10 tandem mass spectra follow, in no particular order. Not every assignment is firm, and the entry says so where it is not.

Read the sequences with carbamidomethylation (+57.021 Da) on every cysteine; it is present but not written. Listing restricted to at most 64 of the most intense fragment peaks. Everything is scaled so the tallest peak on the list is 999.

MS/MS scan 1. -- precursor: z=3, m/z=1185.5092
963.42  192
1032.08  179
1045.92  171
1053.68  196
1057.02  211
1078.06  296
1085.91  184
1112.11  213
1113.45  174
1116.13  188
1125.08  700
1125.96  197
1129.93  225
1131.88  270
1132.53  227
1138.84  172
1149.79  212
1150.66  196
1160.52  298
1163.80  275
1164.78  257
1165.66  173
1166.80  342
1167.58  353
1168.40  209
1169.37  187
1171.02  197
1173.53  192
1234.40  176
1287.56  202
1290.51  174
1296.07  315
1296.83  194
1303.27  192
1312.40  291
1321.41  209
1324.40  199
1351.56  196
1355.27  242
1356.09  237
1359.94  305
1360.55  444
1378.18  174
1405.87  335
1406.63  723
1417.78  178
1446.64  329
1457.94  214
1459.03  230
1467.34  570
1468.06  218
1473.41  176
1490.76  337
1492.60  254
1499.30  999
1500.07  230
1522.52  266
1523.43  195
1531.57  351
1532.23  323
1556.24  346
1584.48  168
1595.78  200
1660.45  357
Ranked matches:
  DNLTLWTSDMQGEDSEQRGGEQLQDVEQEES via the M+1 peak: 85%
Identified fragments:
963.42  192 = y8
1032.08  179 = y18(2+)
1045.92  171 = ?
1053.68  196 = ?
1057.02  211 = ?
1078.06  296 = ?
1085.91  184 = ?
1112.11  213 = ?
1113.45  174 = ?
1116.13  188 = ?
1125.08  700 = y20(2+)
1125.96  197 = ?
1129.93  225 = ?
1131.88  270 = ?
1132.53  227 = ?
1138.84  172 = ?
1149.79  212 = ?
1150.66  196 = ?
1160.52  298 = b10-NH3
1163.80  275 = ?
1164.78  257 = ?
1165.66  173 = ?
1166.80  342 = ?
1167.58  353 = ?
1168.40  209 = ?
1169.37  187 = ?
1171.02  197 = ?
1173.53  192 = ?
1234.40  176 = ?
1287.56  202 = ?
1290.51  174 = ?
1296.07  315 = b23(2+)
1296.83  194 = ?
1303.27  192 = ?
1312.40  291 = y23(2+)
1321.41  209 = ?
1324.40  199 = ?
1351.56  196 = ?
1355.27  242 = ?
1356.09  237 = ?
1359.94  305 = ?
1360.55  444 = b24(2+)
1378.18  174 = ?
1405.87  335 = y25(2+)
1406.63  723 = ?
1417.78  178 = b25(2+)
1446.64  329 = ?
1457.94  214 = ?
1459.03  230 = ?
1467.34  570 = b26(2+)
1468.06  218 = ?
1473.41  176 = ?
1490.76  337 = ?
1492.60  254 = ?
1499.30  999 = y26(2+)
1500.07  230 = ?
1522.52  266 = ?
1523.43  195 = ?
1531.57  351 = b27(2+)
1532.23  323 = ?
1556.24  346 = ?
1584.48  168 = ?
1595.78  200 = b28(2+)
1660.45  357 = b29(2+)

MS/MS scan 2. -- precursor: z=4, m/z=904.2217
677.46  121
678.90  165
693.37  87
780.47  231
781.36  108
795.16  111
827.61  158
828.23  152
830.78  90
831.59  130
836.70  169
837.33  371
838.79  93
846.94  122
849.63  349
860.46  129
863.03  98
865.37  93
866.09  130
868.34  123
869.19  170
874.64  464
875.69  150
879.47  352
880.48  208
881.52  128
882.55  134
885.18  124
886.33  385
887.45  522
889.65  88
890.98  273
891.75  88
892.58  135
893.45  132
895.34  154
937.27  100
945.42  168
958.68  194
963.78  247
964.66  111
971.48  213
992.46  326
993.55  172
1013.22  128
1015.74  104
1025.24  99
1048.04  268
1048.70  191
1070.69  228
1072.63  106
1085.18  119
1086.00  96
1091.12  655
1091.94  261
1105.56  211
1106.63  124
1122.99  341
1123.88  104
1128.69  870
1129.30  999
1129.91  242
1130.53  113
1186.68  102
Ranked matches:
  TQIETELKEICKDVLDILDNHLIVSATTGESK via the M+1 peak: 80%
  TQ[Deamidated]IETELKEICKDVLDILDNHLIVSATTGESK: 5%
Identified fragments (best match):
677.46  121 = ?
678.90  165 = ?
693.37  87 = y7
780.47  231 = y8
781.36  108 = y8 isotope
795.16  111 = ?
827.61  158 = ?
828.23  152 = ?
830.78  90 = ?
831.59  130 = ?
836.70  169 = ?
837.33  371 = ?
838.79  93 = ?
846.94  122 = ?
849.63  349 = y16(2+)
860.46  129 = ?
863.03  98 = ?
865.37  93 = ?
866.09  130 = ?
868.34  123 = ?
869.19  170 = ?
874.64  464 = b22(3+)
875.69  150 = ?
879.47  352 = y9
880.48  208 = y9 isotope
881.52  128 = ?
882.55  134 = ?
885.18  124 = ?
886.33  385 = ?
887.45  522 = ?
889.65  88 = ?
890.98  273 = ?
891.75  88 = ?
892.58  135 = ?
893.45  132 = ?
895.34  154 = ?
937.27  100 = ?
945.42  168 = ?
958.68  194 = b16(2+)
963.78  247 = y18(2+)
964.66  111 = ?
971.48  213 = ?
992.46  326 = y10
993.55  172 = y10 isotope
1013.22  128 = y19(2+)
1015.74  104 = ?
1025.24  99 = ?
1048.04  268 = ?
1048.70  191 = ?
1070.69  228 = y20(2+)
1072.63  106 = b9
1085.18  119 = ?
1086.00  96 = ?
1091.12  655 = y29(3+)
1091.94  261 = ?
1105.56  211 = y11
1106.63  124 = y11 isotope
1122.99  341 = ?
1123.88  104 = ?
1128.69  870 = ?
1129.30  999 = b19(2+)
1129.91  242 = ?
1130.53  113 = ?
1186.68  102 = ?

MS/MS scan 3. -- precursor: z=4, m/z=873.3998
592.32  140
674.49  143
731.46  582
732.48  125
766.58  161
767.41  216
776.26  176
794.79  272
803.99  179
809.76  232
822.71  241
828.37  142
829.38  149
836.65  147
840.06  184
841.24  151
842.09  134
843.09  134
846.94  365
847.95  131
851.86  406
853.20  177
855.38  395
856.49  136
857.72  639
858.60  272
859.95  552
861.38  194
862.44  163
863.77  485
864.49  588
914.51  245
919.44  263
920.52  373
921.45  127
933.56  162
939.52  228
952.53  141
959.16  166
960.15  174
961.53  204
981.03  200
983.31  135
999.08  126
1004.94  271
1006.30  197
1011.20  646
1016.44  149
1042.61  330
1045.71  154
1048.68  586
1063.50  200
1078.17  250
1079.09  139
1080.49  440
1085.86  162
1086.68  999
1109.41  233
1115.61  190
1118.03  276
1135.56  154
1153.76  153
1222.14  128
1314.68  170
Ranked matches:
  KESESCDCLQGFQM[Oxidation]THSLGGGTGSGMGTLLISK via the M+1 peak: 85%
Identified fragments:
592.32  140 = ?
674.49  143 = y6
731.46  582 = y7
732.48  125 = y7 isotope
766.58  161 = ?
767.41  216 = ?
776.26  176 = ?
794.79  272 = ?
803.99  179 = ?
809.76  232 = ?
822.71  241 = ?
828.37  142 = ?
829.38  149 = ?
836.65  147 = ?
840.06  184 = ?
841.24  151 = ?
842.09  134 = ?
843.09  134 = ?
846.94  365 = ?
847.95  131 = ?
851.86  406 = ?
853.20  177 = ?
855.38  395 = ?
856.49  136 = ?
857.72  639 = b24(3+)
858.60  272 = ?
859.95  552 = ?
861.38  194 = ?
862.44  163 = ?
863.77  485 = ?
864.49  588 = ?
914.51  245 = ?
919.44  263 = y9
920.52  373 = b26(3+)
921.45  127 = ?
933.56  162 = ?
939.52  228 = ?
952.53  141 = ?
959.16  166 = ?
960.15  174 = ?
961.53  204 = ?
981.03  200 = ?
983.31  135 = ?
999.08  126 = ?
1004.94  271 = ?
1006.30  197 = y29(3+) or y10
1011.20  646 = ?
1016.44  149 = ?
1042.61  330 = ?
1045.71  154 = ?
1048.68  586 = b30(3+)
1063.50  200 = y11
1078.17  250 = ?
1079.09  139 = ?
1080.49  440 = ?
1085.86  162 = ?
1086.68  999 = ?
1109.41  233 = b9
1115.61  190 = ?
1118.03  276 = ?
1135.56  154 = ?
1153.76  153 = ?
1222.14  128 = ?
1314.68  170 = b25(2+)

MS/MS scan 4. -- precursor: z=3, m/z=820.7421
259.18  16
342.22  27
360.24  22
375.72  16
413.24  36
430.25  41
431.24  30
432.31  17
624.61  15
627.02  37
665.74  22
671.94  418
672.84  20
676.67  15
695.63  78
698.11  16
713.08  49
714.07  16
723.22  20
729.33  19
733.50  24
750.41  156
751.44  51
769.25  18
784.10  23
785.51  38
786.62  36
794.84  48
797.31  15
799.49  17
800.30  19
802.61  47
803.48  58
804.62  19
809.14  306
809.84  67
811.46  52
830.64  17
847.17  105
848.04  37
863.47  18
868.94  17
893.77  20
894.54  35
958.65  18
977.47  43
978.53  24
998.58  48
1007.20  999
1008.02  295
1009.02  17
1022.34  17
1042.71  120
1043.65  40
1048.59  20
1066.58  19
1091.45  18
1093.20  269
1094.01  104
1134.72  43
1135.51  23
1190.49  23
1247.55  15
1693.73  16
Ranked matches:
  KFTAPEQSGYVGFANLPNQVHR: 90%
Identified fragments:
259.18  16 = ?
342.22  27 = ?
360.24  22 = b3-NH3
375.72  16 = ?
413.24  36 = ?
430.25  41 = b4-H2O
431.24  30 = ?
432.31  17 = ?
624.61  15 = ?
627.02  37 = y11(2+)
665.74  22 = ?
671.94  418 = y18(3+)
672.84  20 = ?
676.67  15 = ?
695.63  78 = y19(3+)
698.11  16 = ?
713.08  49 = ?
714.07  16 = ?
723.22  20 = ?
729.33  19 = ?
733.50  24 = ?
750.41  156 = y6
751.44  51 = y6 isotope
769.25  18 = ?
784.10  23 = ?
785.51  38 = b7-NH3
786.62  36 = ?
794.84  48 = ?
797.31  15 = ?
799.49  17 = ?
800.30  19 = ?
802.61  47 = b7
803.48  58 = ?
804.62  19 = ?
809.14  306 = ?
809.84  67 = ?
811.46  52 = ?
830.64  17 = ?
847.17  105 = b16-H2O(2+)
848.04  37 = ?
863.47  18 = ?
868.94  17 = ?
893.77  20 = ?
894.54  35 = ?
958.65  18 = ?
977.47  43 = y8
978.53  24 = y8 isotope
998.58  48 = ?
1007.20  999 = y18(2+)
1008.02  295 = ?
1009.02  17 = ?
1022.34  17 = ?
1042.71  120 = y19(2+)
1043.65  40 = ?
1048.59  20 = ?
1066.58  19 = ?
1091.45  18 = ?
1093.20  269 = y20(2+)
1094.01  104 = ?
1134.72  43 = b21-H2O(2+)
1135.51  23 = ?
1190.49  23 = ?
1247.55  15 = ?
1693.73  16 = ?

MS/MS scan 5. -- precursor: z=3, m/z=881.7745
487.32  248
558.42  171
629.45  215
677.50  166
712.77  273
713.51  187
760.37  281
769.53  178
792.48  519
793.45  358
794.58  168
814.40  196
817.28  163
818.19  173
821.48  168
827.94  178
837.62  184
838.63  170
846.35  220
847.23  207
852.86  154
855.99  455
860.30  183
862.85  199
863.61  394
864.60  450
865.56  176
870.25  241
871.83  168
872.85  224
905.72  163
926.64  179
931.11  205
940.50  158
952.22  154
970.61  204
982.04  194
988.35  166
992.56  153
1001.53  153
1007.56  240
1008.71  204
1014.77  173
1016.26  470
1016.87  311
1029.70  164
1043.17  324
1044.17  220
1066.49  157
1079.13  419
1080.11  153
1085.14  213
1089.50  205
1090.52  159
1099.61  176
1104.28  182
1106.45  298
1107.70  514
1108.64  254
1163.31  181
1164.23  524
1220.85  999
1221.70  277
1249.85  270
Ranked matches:
  GEFYN[Deamidated]EASNLQVAINEAYAAGLIGK: 35%
  GEFYNEASN[Deamidated]LQVAINEAYAAGLIGK: 25%
  GEFYNEASNLQ[Deamidated]VAINEAYAAGLIGK: 15%
  GEFYNEASNLQVAIN[Deamidated]EAYAAGLIGK: 5%
Identified fragments (best match):
487.32  248 = y5
558.42  171 = y6
629.45  215 = y7
677.50  166 = b12(2+)
712.77  273 = b13(2+)
713.51  187 = ?
760.37  281 = ?
769.53  178 = b14(2+)
792.48  519 = y8
793.45  358 = ?
794.58  168 = ?
814.40  196 = ?
817.28  163 = ?
818.19  173 = ?
821.48  168 = ?
827.94  178 = ?
837.62  184 = ?
838.63  170 = ?
846.35  220 = ?
847.23  207 = ?
852.86  154 = ?
855.99  455 = ?
860.30  183 = ?
862.85  199 = ?
863.61  394 = y9
864.60  450 = ?
865.56  176 = ?
870.25  241 = ?
871.83  168 = ?
872.85  224 = ?
905.72  163 = ?
926.64  179 = b17(2+)
931.11  205 = ?
940.50  158 = ?
952.22  154 = y19(2+)
970.61  204 = ?
982.04  194 = ?
988.35  166 = ?
992.56  153 = y10
1001.53  153 = ?
1007.56  240 = ?
1008.71  204 = ?
1014.77  173 = ?
1016.26  470 = y20(2+)
1016.87  311 = ?
1029.70  164 = ?
1043.17  324 = ?
1044.17  220 = ?
1066.49  157 = ?
1079.13  419 = b20(2+)
1080.11  153 = ?
1085.14  213 = ?
1089.50  205 = ?
1090.52  159 = ?
1099.61  176 = ?
1104.28  182 = ?
1106.45  298 = ?
1107.70  514 = b21(2+)
1108.64  254 = ?
1163.31  181 = ?
1164.23  524 = b22(2+)
1220.85  999 = b23(2+)
1221.70  277 = ?
1249.85  270 = ?

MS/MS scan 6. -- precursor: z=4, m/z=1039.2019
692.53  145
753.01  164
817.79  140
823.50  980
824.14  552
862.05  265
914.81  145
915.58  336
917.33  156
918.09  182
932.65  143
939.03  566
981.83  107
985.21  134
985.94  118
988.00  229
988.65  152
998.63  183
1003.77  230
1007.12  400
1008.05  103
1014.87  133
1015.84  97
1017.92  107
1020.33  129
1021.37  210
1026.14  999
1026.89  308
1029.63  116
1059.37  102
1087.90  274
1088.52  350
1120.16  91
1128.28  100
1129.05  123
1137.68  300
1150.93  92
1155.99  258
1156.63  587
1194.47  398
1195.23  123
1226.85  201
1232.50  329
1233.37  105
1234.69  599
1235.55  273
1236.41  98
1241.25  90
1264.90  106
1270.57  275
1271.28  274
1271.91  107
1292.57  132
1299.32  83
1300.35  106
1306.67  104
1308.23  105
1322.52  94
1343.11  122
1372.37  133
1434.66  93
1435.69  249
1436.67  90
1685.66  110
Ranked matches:
  GASQDNDGFSVNFACDPDN[Deamidated]ENCAFHFNPRPNEGVVVR: 40%
  GASQDNDGFSVNFACDPDNEN[Deamidated]CAFHFNPRPNEGVVVR: 25%
  GASQDNDGFSVNFACDPDNENCAFHFNPRPNEGVVVR via the M+1 peak: 5%
  GASQDNDGFSVNFACDPDNENCAFHFNPRPN[Deamidated]EGVVVR: 5%
Identified fragments (best match):
692.53  145 = y12(2+)
753.01  164 = ?
817.79  140 = ?
823.50  980 = ?
824.14  552 = y21(3+)
862.05  265 = ?
914.81  145 = ?
915.58  336 = y23(3+)
917.33  156 = ?
918.09  182 = ?
932.65  143 = ?
939.03  566 = ?
981.83  107 = ?
985.21  134 = ?
985.94  118 = ?
988.00  229 = ?
988.65  152 = ?
998.63  183 = ?
1003.77  230 = ?
1007.12  400 = b19(2+)
1008.05  103 = ?
1014.87  133 = ?
1015.84  97 = ?
1017.92  107 = ?
1020.33  129 = ?
1021.37  210 = ?
1026.14  999 = y26(3+)
1026.89  308 = ?
1029.63  116 = ?
1059.37  102 = y27(3+)
1087.90  274 = ?
1088.52  350 = y28(3+)
1120.16  91 = ?
1128.28  100 = b21(2+) or b30(3+)
1129.05  123 = ?
1137.68  300 = ?
1150.93  92 = ?
1155.99  258 = ?
1156.63  587 = y30(3+)
1194.47  398 = ?
1195.23  123 = ?
1226.85  201 = ?
1232.50  329 = y32(3+)
1233.37  105 = ?
1234.69  599 = ?
1235.55  273 = ?
1236.41  98 = ?
1241.25  90 = ?
1264.90  106 = ?
1270.57  275 = ?
1271.28  274 = ?
1271.91  107 = ?
1292.57  132 = y22(2+)
1299.32  83 = ?
1300.35  106 = ?
1306.67  104 = ?
1308.23  105 = ?
1322.52  94 = b13-NH3
1343.11  122 = ?
1372.37  133 = ?
1434.66  93 = ?
1435.69  249 = ?
1436.67  90 = ?
1685.66  110 = b16

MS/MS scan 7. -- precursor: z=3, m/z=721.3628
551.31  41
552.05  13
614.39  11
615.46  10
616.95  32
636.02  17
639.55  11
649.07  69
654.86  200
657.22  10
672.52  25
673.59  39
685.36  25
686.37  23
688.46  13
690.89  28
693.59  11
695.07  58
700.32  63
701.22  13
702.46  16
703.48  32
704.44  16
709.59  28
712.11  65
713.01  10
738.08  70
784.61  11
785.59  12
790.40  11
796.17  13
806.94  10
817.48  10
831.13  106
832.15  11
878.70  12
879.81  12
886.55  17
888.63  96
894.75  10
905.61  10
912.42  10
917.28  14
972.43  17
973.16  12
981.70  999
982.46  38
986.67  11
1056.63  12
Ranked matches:
  TVWDWELMN[Deamidated]SVKPIWTR: 95%
Identified fragments:
551.31  41 = y9(2+)
552.05  13 = ?
614.39  11 = ?
615.46  10 = ?
616.95  32 = y10(2+)
636.02  17 = ?
639.55  11 = ?
649.07  69 = ?
654.86  200 = y15(3+)
657.22  10 = ?
672.52  25 = y5
673.59  39 = ?
685.36  25 = ?
686.37  23 = ?
688.46  13 = ?
690.89  28 = ?
693.59  11 = ?
695.07  58 = ?
700.32  63 = ?
701.22  13 = ?
702.46  16 = ?
703.48  32 = ?
704.44  16 = ?
709.59  28 = ?
712.11  65 = ?
713.01  10 = ?
738.08  70 = y12(2+)
784.61  11 = ?
785.59  12 = ?
790.40  11 = ?
796.17  13 = ?
806.94  10 = ?
817.48  10 = ?
831.13  106 = y13(2+)
832.15  11 = ?
878.70  12 = ?
879.81  12 = ?
886.55  17 = ?
888.63  96 = y14(2+)
894.75  10 = ?
905.61  10 = ?
912.42  10 = ?
917.28  14 = ?
972.43  17 = ?
973.16  12 = ?
981.70  999 = y15(2+)
982.46  38 = ?
986.67  11 = ?
1056.63  12 = ?

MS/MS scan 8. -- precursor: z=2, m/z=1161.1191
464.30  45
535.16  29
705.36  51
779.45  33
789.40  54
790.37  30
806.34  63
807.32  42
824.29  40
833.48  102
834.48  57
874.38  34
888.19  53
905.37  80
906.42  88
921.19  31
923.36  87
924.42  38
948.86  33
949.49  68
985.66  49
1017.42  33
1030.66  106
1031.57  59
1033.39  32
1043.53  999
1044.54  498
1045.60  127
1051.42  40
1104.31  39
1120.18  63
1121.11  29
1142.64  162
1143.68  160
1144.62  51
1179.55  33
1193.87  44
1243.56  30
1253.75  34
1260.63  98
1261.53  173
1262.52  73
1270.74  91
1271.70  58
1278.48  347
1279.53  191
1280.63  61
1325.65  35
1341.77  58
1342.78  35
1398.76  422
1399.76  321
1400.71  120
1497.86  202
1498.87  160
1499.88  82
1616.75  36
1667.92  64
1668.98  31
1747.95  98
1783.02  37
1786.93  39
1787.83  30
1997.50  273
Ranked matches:
  NFYGGN[Deamidated]GIVGAQVPLGAGIAFGLK: 95%
Identified fragments:
464.30  45 = y4
535.16  29 = y5
705.36  51 = y7
779.45  33 = ?
789.40  54 = ?
790.37  30 = ?
806.34  63 = b8-H2O
807.32  42 = ?
824.29  40 = b8
833.48  102 = y9
834.48  57 = ?
874.38  34 = ?
888.19  53 = ?
905.37  80 = b9-H2O
906.42  88 = b9-NH3
921.19  31 = ?
923.36  87 = b9
924.42  38 = b9 isotope
948.86  33 = ?
949.49  68 = ?
985.66  49 = ?
1017.42  33 = ?
1030.66  106 = y22(2+)
1031.57  59 = ?
1033.39  32 = b11-H2O
1043.53  999 = y11
1044.54  498 = y11 isotope
1045.60  127 = ?
1051.42  40 = b11
1104.31  39 = ?
1120.18  63 = ?
1121.11  29 = ?
1142.64  162 = y12
1143.68  160 = ?
1144.62  51 = ?
1179.55  33 = b12
1193.87  44 = ?
1243.56  30 = ?
1253.75  34 = y13-NH3
1260.63  98 = b13-H2O
1261.53  173 = b13-NH3
1262.52  73 = b13-NH3 isotope
1270.74  91 = y13
1271.70  58 = y13 isotope
1278.48  347 = b13
1279.53  191 = b13 isotope
1280.63  61 = ?
1325.65  35 = ?
1341.77  58 = y14
1342.78  35 = y14 isotope
1398.76  422 = y15
1399.76  321 = y15 isotope
1400.71  120 = ?
1497.86  202 = y16
1498.87  160 = y16 isotope
1499.88  82 = ?
1616.75  36 = b17
1667.92  64 = y18
1668.98  31 = y18 isotope
1747.95  98 = ?
1783.02  37 = y19
1786.93  39 = b19
1787.83  30 = b19 isotope
1997.50  273 = ?

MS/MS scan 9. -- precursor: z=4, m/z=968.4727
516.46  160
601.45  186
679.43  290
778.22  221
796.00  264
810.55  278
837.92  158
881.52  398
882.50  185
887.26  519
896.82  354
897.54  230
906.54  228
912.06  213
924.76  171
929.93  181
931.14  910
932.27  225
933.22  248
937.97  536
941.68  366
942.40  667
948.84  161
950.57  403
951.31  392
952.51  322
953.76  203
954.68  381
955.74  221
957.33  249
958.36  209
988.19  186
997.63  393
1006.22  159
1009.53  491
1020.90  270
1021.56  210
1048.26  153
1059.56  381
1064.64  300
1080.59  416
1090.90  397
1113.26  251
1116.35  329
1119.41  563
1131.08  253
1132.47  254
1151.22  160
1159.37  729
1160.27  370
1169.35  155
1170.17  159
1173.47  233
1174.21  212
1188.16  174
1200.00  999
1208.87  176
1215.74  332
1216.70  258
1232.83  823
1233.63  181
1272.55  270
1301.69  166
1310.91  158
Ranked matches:
  IQDADKESMFGYVHAVSGPVVTAQQMAGAAMYELVR via the M+1 peak: 85%
Identified fragments:
516.46  160 = y4
601.45  186 = ?
679.43  290 = y5
778.22  221 = ?
796.00  264 = ?
810.55  278 = y6
837.92  158 = ?
881.52  398 = y7
882.50  185 = y7 isotope
887.26  519 = ?
896.82  354 = ?
897.54  230 = ?
906.54  228 = ?
912.06  213 = ?
924.76  171 = ?
929.93  181 = ?
931.14  910 = ?
932.27  225 = ?
933.22  248 = ?
937.97  536 = ?
941.68  366 = ?
942.40  667 = ?
948.84  161 = ?
950.57  403 = ?
951.31  392 = ?
952.51  322 = y8
953.76  203 = ?
954.68  381 = b27(3+)
955.74  221 = ?
957.33  249 = ?
958.36  209 = ?
988.19  186 = ?
997.63  393 = ?
1006.22  159 = ?
1009.53  491 = y9
1020.90  270 = ?
1021.56  210 = ?
1048.26  153 = ?
1059.56  381 = ?
1064.64  300 = b31(3+)
1080.59  416 = y10
1090.90  397 = ?
1113.26  251 = ?
1116.35  329 = b21(2+)
1119.41  563 = ?
1131.08  253 = ?
1132.47  254 = ?
1151.22  160 = ?
1159.37  729 = ?
1160.27  370 = ?
1169.35  155 = ?
1170.17  159 = ?
1173.47  233 = ?
1174.21  212 = ?
1188.16  174 = ?
1200.00  999 = ?
1208.87  176 = ?
1215.74  332 = ?
1216.70  258 = ?
1232.83  823 = b35(3+)
1233.63  181 = ?
1272.55  270 = ?
1301.69  166 = ?
1310.91  158 = ?

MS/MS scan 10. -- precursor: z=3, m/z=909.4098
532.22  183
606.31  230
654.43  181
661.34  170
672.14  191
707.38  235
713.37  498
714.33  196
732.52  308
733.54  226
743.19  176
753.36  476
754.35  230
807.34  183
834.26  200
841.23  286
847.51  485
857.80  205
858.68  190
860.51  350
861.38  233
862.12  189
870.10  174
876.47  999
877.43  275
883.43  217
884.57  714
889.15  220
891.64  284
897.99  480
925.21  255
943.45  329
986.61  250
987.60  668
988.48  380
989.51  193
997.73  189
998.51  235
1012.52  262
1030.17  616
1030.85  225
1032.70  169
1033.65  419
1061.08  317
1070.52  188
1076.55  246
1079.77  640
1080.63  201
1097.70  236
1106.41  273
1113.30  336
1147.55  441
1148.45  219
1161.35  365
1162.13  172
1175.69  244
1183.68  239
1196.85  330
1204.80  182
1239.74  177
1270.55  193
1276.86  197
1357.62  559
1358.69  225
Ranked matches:
  SVM[Oxidation]AYVSSYYHAFSGAQ[Deamidated]QAETAANR: 40%
  SVM[Oxidation]AYVSSYYHAFSGAQQ[Deamidated]AETAANR: 15%
Identified fragments (best match):
532.22  183 = y5
606.31  230 = ?
654.43  181 = ?
661.34  170 = y6
672.14  191 = ?
707.38  235 = ?
713.37  498 = ?
714.33  196 = ?
732.52  308 = y7
733.54  226 = ?
743.19  176 = ?
753.36  476 = ?
754.35  230 = ?
807.34  183 = ?
834.26  200 = b15(2+)
841.23  286 = ?
847.51  485 = y23(3+)
857.80  205 = ?
858.68  190 = ?
860.51  350 = y8
861.38  233 = y8 isotope
862.12  189 = y16(2+)
870.10  174 = ?
876.47  999 = ?
877.43  275 = ?
883.43  217 = ?
884.57  714 = ?
889.15  220 = ?
891.64  284 = ?
897.99  480 = ?
925.21  255 = ?
943.45  329 = y17(2+)
986.61  250 = ?
987.60  668 = ?
988.48  380 = ?
989.51  193 = ?
997.73  189 = ?
998.51  235 = ?
1012.52  262 = ?
1030.17  616 = ?
1030.85  225 = y19(2+)
1032.70  169 = ?
1033.65  419 = b19(2+)
1061.08  317 = ?
1070.52  188 = ?
1076.55  246 = ?
1079.77  640 = ?
1080.63  201 = ?
1097.70  236 = ?
1106.41  273 = ?
1113.30  336 = ?
1147.55  441 = ?
1148.45  219 = ?
1161.35  365 = y21(2+)
1162.13  172 = ?
1175.69  244 = ?
1183.68  239 = ?
1196.85  330 = ?
1204.80  182 = y12
1239.74  177 = ?
1270.55  193 = y23(2+)
1276.86  197 = b24(2+)
1357.62  559 = ?
1358.69  225 = ?

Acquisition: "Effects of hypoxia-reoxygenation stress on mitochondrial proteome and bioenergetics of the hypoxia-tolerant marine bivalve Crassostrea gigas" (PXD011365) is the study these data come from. The sample was obtained from Magallana gigas. Gill mitochondria isolated; total proteins separated by 1D PAGE and in-gel trypsin digested (LTQ Orbitrap Classic), or phosphoproteins enriched with Pro-Q Diamond, short 1D PAGE cleanup, in-gel digestion, StageTips; C18 nanoLC, data-dependent CID MS/MS on LTQ Orbitrap Velos. Protein digestion was performed with trypsin. Low-resolution MS/MS; allow 0.5 m/z on fragment masses.